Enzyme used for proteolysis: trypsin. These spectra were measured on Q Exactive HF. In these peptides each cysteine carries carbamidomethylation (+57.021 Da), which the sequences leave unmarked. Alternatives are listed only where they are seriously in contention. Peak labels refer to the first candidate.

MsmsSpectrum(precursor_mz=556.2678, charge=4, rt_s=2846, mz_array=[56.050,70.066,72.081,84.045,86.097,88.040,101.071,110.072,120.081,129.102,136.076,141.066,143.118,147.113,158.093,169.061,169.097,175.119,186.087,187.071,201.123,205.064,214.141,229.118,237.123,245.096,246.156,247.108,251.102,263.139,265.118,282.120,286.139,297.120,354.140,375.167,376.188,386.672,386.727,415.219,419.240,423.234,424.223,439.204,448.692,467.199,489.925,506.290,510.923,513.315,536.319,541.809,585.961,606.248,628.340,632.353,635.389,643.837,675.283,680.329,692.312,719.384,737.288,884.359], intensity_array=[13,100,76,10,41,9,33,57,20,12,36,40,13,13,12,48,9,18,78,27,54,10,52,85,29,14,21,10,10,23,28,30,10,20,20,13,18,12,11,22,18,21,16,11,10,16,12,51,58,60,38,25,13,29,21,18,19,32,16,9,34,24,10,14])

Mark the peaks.
ion	m/z
immonium P	70.066
immonium V	72.081
immonium L/I	86.097
immonium H	110.072
immonium F	120.081
a2	158.093
b2-17	169.061
internal AP	169.097
y1	175.119
b2	186.087
internal M(+15.99)G	205.064
internal PM(+15.99)	245.096
internal SGH	282.120
b9-17^2	386.672
y6^2	386.727
y3	423.234
a5	439.204
b5	467.199
y9^2	506.290
y14^3	510.923
y4	536.319
y10^2	541.809
y17^3	585.961
b13^2	606.248
y5	635.389
y12^2	643.837
b8-17	675.283
b8	692.312

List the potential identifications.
{"ANSGHPGAPM(+15.99)GM(+15.99)APAAHVLFTR": 0.99}

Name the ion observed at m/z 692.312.
m/z 692.312 is b8: the first 8 residues (ANSGHPGA), charge 1+.

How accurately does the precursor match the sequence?
The calculated m/z equals 556.2703; accordingly, the error equals -4.5 ppm.